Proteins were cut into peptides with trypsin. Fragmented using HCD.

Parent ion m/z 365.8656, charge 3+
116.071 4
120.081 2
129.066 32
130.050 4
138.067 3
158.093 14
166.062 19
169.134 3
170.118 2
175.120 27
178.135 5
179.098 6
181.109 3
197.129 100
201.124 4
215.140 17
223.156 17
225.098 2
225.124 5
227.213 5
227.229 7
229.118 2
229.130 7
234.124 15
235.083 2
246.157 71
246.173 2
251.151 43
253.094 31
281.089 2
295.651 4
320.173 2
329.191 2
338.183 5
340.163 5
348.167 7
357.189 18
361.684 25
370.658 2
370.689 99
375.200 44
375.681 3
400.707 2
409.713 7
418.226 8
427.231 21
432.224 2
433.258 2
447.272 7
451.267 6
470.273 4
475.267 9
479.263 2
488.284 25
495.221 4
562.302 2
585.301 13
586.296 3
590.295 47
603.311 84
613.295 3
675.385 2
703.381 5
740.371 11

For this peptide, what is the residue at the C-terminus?
R, that is, arginine.

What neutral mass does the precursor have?
1094.575 Da, found by subtracting 1.00728 from the m/z and multiplying the difference by 3.

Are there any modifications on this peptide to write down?
Negative.

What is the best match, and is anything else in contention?
EILHDLEAR - confident

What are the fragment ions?
ion	m/z
y1-NH3	158.093
y1	175.120
y3-H2O^2	179.098
internal-DL-CO	201.124
a2	215.140
internal-LH-CO	223.156
internal-HD-CO	225.098
b2-H2O	225.124
internal-DL	229.118
y2-NH3	229.130
y2	246.157
internal-LH	251.151
internal-HD	253.094
b5-H2O^2	295.651
y3-H2O	357.189
y6-H2O^2	361.684
y6^2	370.689
y3	375.200
y7-H2O^2	418.226
y7^2	427.231
y4-H2O	470.273
b4-H2O	475.267
internal-ILHD	479.263
y4	488.284
internal-HDLE	495.221
y5-H2O	585.301
b5-H2O	590.295
y5	603.311
b6-H2O	703.381
y6	740.371

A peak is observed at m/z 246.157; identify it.
m/z 246.157 represents y2, namely the last 2 residues (AR), charge 1+.

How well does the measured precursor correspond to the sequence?
Error in ppm: +2.7 (calculated m/z 365.8646).